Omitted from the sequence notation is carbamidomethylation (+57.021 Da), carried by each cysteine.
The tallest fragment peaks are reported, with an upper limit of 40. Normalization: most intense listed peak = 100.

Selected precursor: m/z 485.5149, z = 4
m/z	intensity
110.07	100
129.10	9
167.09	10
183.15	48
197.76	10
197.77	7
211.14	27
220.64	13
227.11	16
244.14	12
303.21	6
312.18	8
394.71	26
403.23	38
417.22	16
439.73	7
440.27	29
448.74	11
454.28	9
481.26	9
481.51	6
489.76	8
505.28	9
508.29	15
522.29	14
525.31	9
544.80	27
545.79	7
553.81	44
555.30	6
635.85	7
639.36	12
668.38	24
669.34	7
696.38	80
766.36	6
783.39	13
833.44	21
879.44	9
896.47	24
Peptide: SRPLANGHPILNNN[Deamidated]HRK
ID confidence: 98%
Formula: C82H135N31O24 | Theoretical neutral mass: 1938.0296 Da | Intensity explained: 78% | Protein: Ceramide synthase 2 (CERS2, Q96G23) | Protein positions: 362-378 | Neutral mass: 1938.030 Da | Order not shown by the fragments: S1-R2, P3-L4, R16-K17
Assignments:
- 303.21: y2
- 440.27: y3
- 220.64: y3++
- 555.30: y4
- 669.34: y5
- 783.39: y6
- 896.47: y7
- 448.74: y7++
- 505.28: y8++
- 553.81: y9++
- 244.14: b2
- 454.28: b4
- 525.31: b5
- 639.36: b6
- 696.38: b7
- 833.44: b8
- 417.22: b8++
- 522.29: b10++
- 635.85: b12++
- 129.10: y1-H2O
- 766.36: y6-NH3
- 879.44: y7-NH3
- 227.11: b2-NH3
- 668.38: a7
- 481.26: p-NH3++++
- 183.15: int(PL-CO)
- 211.14: int(PL)
- 110.07: imm. H
- 481.51: p-NH3++++ 13C

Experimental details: Biological source: Homo sapiens. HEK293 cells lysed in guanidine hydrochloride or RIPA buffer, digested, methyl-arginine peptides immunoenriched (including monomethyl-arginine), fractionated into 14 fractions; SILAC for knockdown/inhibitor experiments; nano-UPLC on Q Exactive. Sample conditions: strain: HEK293; material: cells; fraction: 04. Cleaved with trypsin. Peptides were fragmented with HCD.